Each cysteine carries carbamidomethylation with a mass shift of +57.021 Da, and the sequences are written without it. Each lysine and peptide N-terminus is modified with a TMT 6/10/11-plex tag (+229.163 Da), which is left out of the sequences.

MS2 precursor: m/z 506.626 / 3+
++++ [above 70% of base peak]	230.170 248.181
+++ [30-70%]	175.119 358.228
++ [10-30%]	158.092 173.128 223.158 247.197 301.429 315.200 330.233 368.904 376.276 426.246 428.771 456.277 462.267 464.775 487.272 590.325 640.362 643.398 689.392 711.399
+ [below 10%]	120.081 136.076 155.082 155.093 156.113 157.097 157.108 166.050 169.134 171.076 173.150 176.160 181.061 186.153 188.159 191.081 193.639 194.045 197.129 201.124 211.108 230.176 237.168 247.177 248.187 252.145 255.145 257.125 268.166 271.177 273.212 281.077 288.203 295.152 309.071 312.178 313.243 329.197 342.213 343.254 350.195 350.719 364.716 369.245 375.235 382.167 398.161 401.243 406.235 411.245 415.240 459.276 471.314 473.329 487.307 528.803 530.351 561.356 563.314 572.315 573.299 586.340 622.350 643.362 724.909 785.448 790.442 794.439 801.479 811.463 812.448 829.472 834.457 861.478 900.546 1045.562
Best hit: RSPSATVQSSLR
How sure: 0.99
Molecular formula: C60[13C]4H113N20[15N]O21
Theoretical neutral mass: 1516.8524 Da
Explained intensity: 43%
Bonds covered: 10 of 11
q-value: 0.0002
Protein's organism: Mus musculus
Observed mass: 1516.856 Da
Stretches of unproven order: P3-S4
Annotation:
| m/z | ion |
|---|---|
| 175.119 | y1 +R |
| 288.203 | y2 +L |
| 375.235 | y3 +S |
| 462.267 | y4 +S |
| 590.325 | y5 +Q |
| 689.392 | y6 +V |
| 790.442 | y7 +T |
| 861.478 | y8 +A |
| 1045.562 | y10 +PS |
| 193.639 | b1^2 +R |
| 329.197 | b4^2 +SPS |
| 364.716 | b5^2 +A |
| 829.472 | b6 +T |
| 415.240 | b6^2 |
| 464.775 | b7^2 +V |
| 528.803 | b8^2 +Q |
| 572.315 | b9^2 +S |
| 157.108 | y1-18 |
| 158.092 | y1-17 |
| 271.177 | y2-17 |
| 573.299 | y5-17 |
| 456.277 | b2-17 |
| 640.362 | b4-17 |
| 711.399 | b5-17 |
| 811.463 | b6-18 |
| 812.448 | b6-17 |
| 406.235 | b6-18^2 |
| 563.314 | b9-18^2 |
| 801.479 | a6 |
| 230.170 | tag ion |

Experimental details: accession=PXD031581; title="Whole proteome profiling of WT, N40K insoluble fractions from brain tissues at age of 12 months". Sampled organism(s): Mus musculus. Sample conditions: run type: fraction series; material: hippocampus; time: 12 months of age; extract: RIPA-insoluble fraction (8 M urea, 2% SDS); tmt mix: wild type and N40K transgenic; fraction: 33. The protease here was trypsin. The instrument was Q Exactive HF, and the fragmentation method was HCD.